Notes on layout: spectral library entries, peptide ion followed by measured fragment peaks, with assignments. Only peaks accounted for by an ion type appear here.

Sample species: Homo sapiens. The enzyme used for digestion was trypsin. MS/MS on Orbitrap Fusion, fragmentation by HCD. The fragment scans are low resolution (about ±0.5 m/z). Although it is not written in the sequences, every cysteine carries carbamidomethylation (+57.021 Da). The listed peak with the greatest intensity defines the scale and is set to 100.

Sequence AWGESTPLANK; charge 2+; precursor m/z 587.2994
- mz:129.09 ab:18 "y1-H2O"
- mz:159.01 ab:6 "imm W"
- mz:230.09 ab:46 "a2"
- mz:258.12 ab:43 "b2"
- mz:261.17 ab:8 "y2"
- mz:332.28 ab:8 "y3"
- mz:542.44 ab:29 "y5"
- mz:552.04 ab:10 "y10^2"
- mz:643.41 ab:11 "y6"
- mz:730.47 ab:19 "y7"
- mz:731.46 ab:10 "y7+i"
- mz:859.55 ab:15 "y8"
- mz:860.50 ab:7 "y8+i"
- mz:916.55 ab:100 "y9"
- mz:917.55 ab:45 "y9+i"
Match probability: 99%

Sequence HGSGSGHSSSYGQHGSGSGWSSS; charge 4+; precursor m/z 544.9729
- mz:159.15 ab:100 "imm W"
- mz:175.02 ab:41 "y2-H2O"
- mz:193.06 ab:84 "y2"
- mz:195.14 ab:20 "b2"
- mz:354.21 ab:18 "b8^2"
- mz:465.09 ab:18 "b6-H2O"
- mz:483.28 ab:29 "b6"
- mz:538.82 ab:21 "y11^2"
- mz:571.46 ab:88 "b19^3"
- mz:613.63 ab:100 "y19^3"
- mz:620.28 ab:17 "b7"
- mz:633.67 ab:72 "b20^3"
- mz:856.65 ab:63 "b19^2"
- mz:919.71 ab:78 "y19^2"
Match probability: 99%